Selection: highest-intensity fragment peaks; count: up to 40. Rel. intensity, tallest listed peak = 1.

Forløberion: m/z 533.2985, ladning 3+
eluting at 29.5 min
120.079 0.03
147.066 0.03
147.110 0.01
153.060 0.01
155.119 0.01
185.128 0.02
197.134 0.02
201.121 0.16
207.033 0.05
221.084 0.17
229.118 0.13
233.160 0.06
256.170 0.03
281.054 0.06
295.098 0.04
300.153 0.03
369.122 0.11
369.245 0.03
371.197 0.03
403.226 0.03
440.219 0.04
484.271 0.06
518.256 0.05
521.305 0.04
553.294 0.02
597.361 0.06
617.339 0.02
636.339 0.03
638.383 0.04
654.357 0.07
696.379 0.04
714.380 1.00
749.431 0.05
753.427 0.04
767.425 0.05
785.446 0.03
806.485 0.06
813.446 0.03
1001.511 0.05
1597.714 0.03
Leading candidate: DLAAIISTVPVDQQK
ID confidence: firm, 99%
Alternative assignments: none
Precursor mass error: +0.9 ppm
Intensity explained: 62%
Cleavages seen: 10 of 14
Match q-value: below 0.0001
Order not shown by the fragments: D1-L2, S7-T8, P10-V11
Fragment assignments:
ion	m/z
y_1	147.110
y_3	403.226
y_4	518.256
y_6	714.380
y_7	813.446
y_9	1001.511
b_2	229.118
b_3	300.153
b_4	371.197
b_5	484.271
b_6	597.361
b_8	785.446
y_6-H2O	696.379
b_8-H2O	767.425
a_2	201.121
internal LA	185.128

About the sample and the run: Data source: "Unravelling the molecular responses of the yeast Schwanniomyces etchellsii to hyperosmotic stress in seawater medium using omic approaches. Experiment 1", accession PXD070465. Sample conditions: organism: Schwanniomyces etchellsii; strain: CECT 11406; material: yeast cells. Proteins were cut into peptides with trypsin. Instrument = TripleTOF 6600+.